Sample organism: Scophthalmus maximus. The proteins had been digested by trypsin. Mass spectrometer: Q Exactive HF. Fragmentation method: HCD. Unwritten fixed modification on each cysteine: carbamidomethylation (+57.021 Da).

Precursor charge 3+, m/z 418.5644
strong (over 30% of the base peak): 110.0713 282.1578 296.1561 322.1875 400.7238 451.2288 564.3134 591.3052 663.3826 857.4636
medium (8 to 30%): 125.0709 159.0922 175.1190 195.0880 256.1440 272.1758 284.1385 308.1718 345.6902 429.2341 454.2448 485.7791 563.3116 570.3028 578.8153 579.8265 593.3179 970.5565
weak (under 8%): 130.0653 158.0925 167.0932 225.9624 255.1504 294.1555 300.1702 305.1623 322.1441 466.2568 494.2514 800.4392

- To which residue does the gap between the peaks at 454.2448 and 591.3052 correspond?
  Difference 137.0604, in line with histidine (H) (residue mass 137.0589).

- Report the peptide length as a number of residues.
  10 residues long.

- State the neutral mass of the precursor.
  The m/z less the proton mass (1.00728), all multiplied by 3, is 1252.671 Da.

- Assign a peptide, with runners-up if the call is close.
  PWLGHVLEFR
Match confidence: very strong
Alternative assignments: none

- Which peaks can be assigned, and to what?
  110.0713	imm. H
158.0925	y1-17
159.0922	imm. W
167.0932	internal GH-28
175.1190	y1
195.0880	internal GH
256.1440	a2
272.1758	internal WL-28
284.1385	b2
294.1555	internal GHV
296.1561	b5^2
300.1702	internal WL
305.1623	y2-17
308.1718	internal LGH
322.1875	y2
345.6902	b6^2
400.7238	y6^2
429.2341	y7^2
451.2288	y3
454.2448	b4
485.7791	y8^2
494.2514	internal WLGH
563.3116	a5
564.3134	y4
570.3028	y9-17^2
578.8153	y9^2
591.3052	b5
663.3826	y5
800.4392	y6
857.4636	y7
970.5565	y8

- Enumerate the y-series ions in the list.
  y1, y2, y3, y4, y5, y6, y7, y8 and y9.

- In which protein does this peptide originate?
  Uncharacterized protein (F2P81_000476, A0A6A4TL87), residues 41 to 50 (not unique: other genes encoding it, 4).

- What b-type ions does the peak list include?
  b2, b4, b5 and b6.

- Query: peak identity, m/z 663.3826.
  mz=663.3826; ion=y5; description=the last 5 residues (VLEFR), charge 1+